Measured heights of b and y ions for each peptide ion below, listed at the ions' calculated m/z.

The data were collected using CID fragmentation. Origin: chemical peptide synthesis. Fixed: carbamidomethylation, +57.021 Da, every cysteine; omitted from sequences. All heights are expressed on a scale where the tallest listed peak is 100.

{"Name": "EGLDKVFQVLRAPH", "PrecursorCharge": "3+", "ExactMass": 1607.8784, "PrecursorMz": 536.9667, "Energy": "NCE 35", "ms2": [[297.180,20,"y5^2"],[346.714,20,"y6^2"],[410.743,40,"y7^2"],[480.268,40,"y4"],[484.277,100,"y8^2"],[593.352,100,"y5"],[597.859,80,"y10^2"],[655.372,80,"y11^2"],[678.885,40,"b12^2"],[692.420,80,"y6"],[711.914,40,"y12^2"],[727.412,100,"b13^2"],[740.425,40,"y13^2"]]}

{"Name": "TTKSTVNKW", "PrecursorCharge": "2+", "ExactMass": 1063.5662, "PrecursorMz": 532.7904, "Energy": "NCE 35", "ms2": [[203.103,11,"b2"],[205.097,23,"y1"],[209.618,4,"b4^2"],[324.179,1,"y5^2"],[331.198,10,"b3"],[333.192,17,"y2"],[418.230,14,"b4"],[430.745,16,"b8^2"],[431.743,100,"y7^2"],[447.235,20,"y3"],[482.267,20,"y8^2"],[519.277,7,"b5"],[546.303,8,"y4"],[618.346,30,"b6"],[647.351,22,"y5"],[732.389,31,"b7"],[734.383,74,"y6"],[860.484,70,"b8"],[862.478,36,"y7"]]}

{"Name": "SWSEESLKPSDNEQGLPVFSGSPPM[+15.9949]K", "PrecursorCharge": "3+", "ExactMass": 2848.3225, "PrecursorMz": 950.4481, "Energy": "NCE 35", "ms2": [[360.173,1,"y7^2"],[488.254,16,"y4"],[522.753,2,"b9^2"],[531.768,21,"y10^2"],[575.286,3,"y5"],[588.310,1,"y11^2"],[619.236,2,"b5"],[632.307,6,"y6"],[680.850,2,"y13^2"],[719.339,12,"y7"],[745.326,2,"b13^2"],[802.393,7,"y15^2"],[809.355,3,"b14^2"],[819.352,11,"b7"],[837.866,7,"b15^2"],[866.408,17,"y8"],[894.408,27,"b16^2"],[965.476,2,"y9"],[992.468,4,"b18^2"],[1015.996,10,"y19^2"],[1044.500,3,"b9"],[1062.529,100,"y10"],[1066.003,4,"b19^2"],[1072.538,2,"y20^2"],[1109.519,4,"b20^2"],[1116.054,3,"y21^2"],[1175.613,2,"y11"],[1180.576,1,"y22^2"],[1181.545,19,"b22^2"],[1232.634,7,"y12"],[1246.559,3,"b11"],[1288.613,4,"y24^2"],[1360.693,1,"y13"],[1489.736,2,"y14"],[1787.808,8,"b16"]]}

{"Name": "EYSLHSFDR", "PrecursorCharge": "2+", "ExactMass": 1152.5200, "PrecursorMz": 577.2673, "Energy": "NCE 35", "ms2": [[175.119,17,"y1"],[293.113,6,"b2"],[331.156,33,"y5^2"],[380.145,11,"b3"],[387.698,6,"y6^2"],[431.214,78,"y7^2"],[437.214,22,"y3"],[512.746,56,"y8^2"],[524.246,100,"y4"],[630.288,28,"b5"],[661.305,100,"y5"],[717.320,11,"b6"],[774.389,22,"y6"],[861.421,50,"y7"],[979.416,22,"b8"]]}

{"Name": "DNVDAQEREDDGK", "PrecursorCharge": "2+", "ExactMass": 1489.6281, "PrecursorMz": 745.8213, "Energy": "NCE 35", "ms2": [[230.077,9,"b2"],[319.161,6,"y3"],[329.146,11,"b3"],[434.188,4,"y4"],[444.173,15,"b4"],[464.710,4,"b8^2"],[488.720,6,"y8^2"],[515.210,15,"b5"],[524.239,76,"y9^2"],[563.231,4,"y5"],[581.752,100,"y10^2"],[631.286,13,"y11^2"],[643.268,6,"b6"],[672.769,13,"b12^2"],[688.308,76,"y12^2"],[719.332,19,"y6"],[772.311,7,"b7"],[848.374,11,"y7"],[976.433,19,"y8"],[1047.470,54,"y9"],[1057.454,4,"b9"],[1162.497,26,"y10"],[1172.481,43,"b10"],[1261.566,4,"y11"],[1287.508,59,"b11"],[1344.530,15,"b12"]]}

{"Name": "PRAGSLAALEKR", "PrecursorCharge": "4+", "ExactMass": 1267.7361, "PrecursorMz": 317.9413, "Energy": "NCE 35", "ms2": [[127.584,2,"b2^2"],[152.111,1,"y2^2"],[175.119,11,"y1"],[191.614,5,"b4^2"],[216.632,2,"y3^2"],[229.810,3,"y6^3"],[235.130,9,"b5^2"],[254.161,9,"b2"],[267.504,8,"y7^3"],[273.174,21,"y4^2"],[291.672,4,"b6^2"],[296.515,5,"y8^3"],[303.214,20,"y2"],[308.692,21,"y5^2"],[325.198,2,"b3"],[327.190,9,"b7^2"],[339.201,3,"y10^3"],[344.211,100,"y6^2"],[362.709,7,"b8^2"],[382.220,9,"b4"],[391.235,49,"y11^3"],[400.753,36,"y7^2"],[419.251,6,"b9^2"],[432.257,24,"y3"],[444.269,12,"y8^2"],[469.252,15,"b5"],[472.780,6,"y9^2"],[508.298,5,"y10^2"],[545.341,9,"y4"],[582.336,4,"b6"],[616.378,3,"y5"],[653.373,3,"b7"]]}

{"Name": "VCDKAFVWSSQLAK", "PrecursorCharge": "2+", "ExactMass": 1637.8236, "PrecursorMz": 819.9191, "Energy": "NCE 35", "ms2": [[260.106,6,"b2"],[331.234,6,"y3"],[375.133,9,"b3"],[410.222,2,"y7^2"],[459.293,4,"y4"],[503.228,15,"b4"],[503.744,3,"b8^2"],[533.290,2,"y9^2"],[546.325,21,"y5"],[547.260,3,"b9^2"],[568.809,2,"y10^2"],[574.265,35,"b5"],[590.776,2,"b10^2"],[632.856,17,"y11^2"],[633.357,53,"y6"],[654.806,6,"b11^2"],[690.370,21,"y12^2"],[711.348,5,"b12^2"],[721.334,36,"b6"],[746.866,8,"b13^2"],[770.385,25,"y13^2"],[918.504,49,"y8"],[1006.482,29,"b8"],[1065.573,100,"y9"],[1093.514,7,"b9"],[1136.610,67,"y10"],[1180.546,2,"b10"],[1264.705,10,"y11"],[1308.604,8,"b11"],[1379.732,17,"y12"],[1421.688,9,"b12"],[1492.725,9,"b13"]]}

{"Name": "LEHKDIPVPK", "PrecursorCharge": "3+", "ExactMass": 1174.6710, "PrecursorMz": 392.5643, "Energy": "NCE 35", "ms2": [[147.113,10,"y1"],[220.647,45,"y4^2"],[243.134,17,"b2"],[244.166,45,"y2"],[254.648,3,"b4^2"],[277.189,5,"y5^2"],[312.161,16,"b5^2"],[334.703,1,"y6^2"],[343.234,13,"y3"],[368.703,100,"b6^2"],[380.193,44,"b3"],[398.750,2,"y7^2"],[417.229,9,"b7^2"],[440.287,91,"y4"],[467.279,91,"y8^2"],[508.288,9,"b4"],[515.290,9,"b9^2"],[531.801,35,"y9^2"],[553.371,20,"y5"],[623.315,12,"b5"],[668.398,4,"y6"],[736.399,17,"b6"],[796.493,1,"y7"],[932.520,1,"b8"],[933.552,1,"y8"]]}

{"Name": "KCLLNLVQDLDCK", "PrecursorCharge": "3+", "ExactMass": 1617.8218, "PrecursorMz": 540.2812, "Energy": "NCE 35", "ms2": [[201.612,2,"b3^2"],[307.143,7,"y2"],[325.644,2,"y5^2"],[371.718,39,"b6^2"],[389.674,36,"y6^2"],[402.217,1,"b3"],[421.252,77,"b7^2"],[422.170,68,"y3"],[439.208,10,"y7^2"],[485.281,26,"b8^2"],[495.750,3,"y8^2"],[515.301,2,"b4"],[535.254,6,"y4"],[552.771,1,"y9^2"],[599.337,16,"b10^2"],[609.313,1,"y10^2"],[629.344,9,"b5"],[650.281,29,"y5"],[656.850,7,"b11^2"],[736.865,6,"b12^2"],[742.428,45,"b6"],[745.871,1,"y12^2"],[778.340,100,"y6"],[841.496,21,"b7"],[877.408,5,"y7"]]}

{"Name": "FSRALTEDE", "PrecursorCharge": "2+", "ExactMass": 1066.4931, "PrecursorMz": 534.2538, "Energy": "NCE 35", "ms2": [[235.108,7,"b2"],[263.087,50,"y2"],[288.169,2,"b5^2"],[391.209,14,"b3"],[392.130,16,"y3"],[403.214,7,"b7^2"],[417.204,5,"y7^2"],[460.720,83,"y8^2"],[462.246,9,"b4"],[493.178,57,"y4"],[575.330,100,"b5"],[606.262,6,"y5"],[676.378,51,"b6"],[677.299,24,"y6"],[805.420,93,"b7"],[833.400,11,"y7"],[920.432,61,"y8"]]}

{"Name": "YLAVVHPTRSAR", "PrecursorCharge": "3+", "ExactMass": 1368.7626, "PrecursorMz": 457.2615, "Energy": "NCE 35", "ms2": [[277.155,22,"b2"],[344.198,4,"y6^2"],[348.192,8,"b3"],[412.728,7,"y7^2"],[447.260,7,"b4"],[511.796,22,"y9^2"],[546.329,3,"b5"],[547.315,100,"y10^2"],[603.857,8,"y11^2"],[687.390,1,"y6"]]}

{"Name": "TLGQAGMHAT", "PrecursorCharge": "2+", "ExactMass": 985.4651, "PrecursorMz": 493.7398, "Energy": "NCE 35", "ms2": [[191.103,1,"y2"],[215.139,29,"b2"],[272.160,3,"b3"],[294.134,4,"y6^2"],[328.162,9,"y3"],[358.163,2,"y7^2"],[386.674,6,"y8^2"],[398.692,19,"b8^2"],[400.219,10,"b4"],[434.211,43,"b9^2"],[443.216,12,"y9^2"],[459.202,3,"y4"],[471.256,16,"b5"],[516.224,24,"y5"],[528.278,1,"b6"],[587.261,26,"y6"],[659.318,5,"b7"],[715.319,5,"y7"],[772.341,100,"y8"],[796.377,3,"b8"],[867.414,3,"b9"]]}

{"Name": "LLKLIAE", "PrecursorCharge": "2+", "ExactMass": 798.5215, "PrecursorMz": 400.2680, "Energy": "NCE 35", "ms2": [[148.060,17,"y1"],[219.098,20,"y2"],[227.175,30,"b2"],[326.741,3,"b6^2"],[332.182,2,"y3"],[355.270,3,"b3"],[445.266,3,"y4"],[468.354,3,"b4"],[573.361,100,"y5"],[581.438,25,"b5"],[652.476,31,"b6"],[686.445,13,"y6"]]}

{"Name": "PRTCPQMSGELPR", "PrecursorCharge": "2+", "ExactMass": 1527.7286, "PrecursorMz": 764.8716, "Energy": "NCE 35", "ms2": [[254.161,6,"b2"],[272.172,13,"y2"],[355.209,6,"b3"],[370.679,2,"b6^2"],[385.256,45,"y3"],[507.755,6,"y9^2"],[514.298,5,"y4"],[515.240,11,"b4"],[571.320,11,"y5"],[572.747,11,"b10^2"],[587.771,5,"y10^2"],[612.292,3,"b5"],[629.289,8,"b11^2"],[638.295,3,"y11^2"],[658.352,19,"y6"],[677.816,3,"b12^2"],[716.345,15,"y12^2"],[740.351,13,"b6"],[789.392,10,"y7"],[871.391,8,"b7"],[917.451,3,"y8"],[958.423,6,"b8"],[1014.504,56,"y9"],[1015.445,42,"b9"],[1144.487,100,"b10"],[1174.534,13,"y10"],[1257.571,53,"b11"],[1275.582,40,"y11"],[1354.624,6,"b12"]]}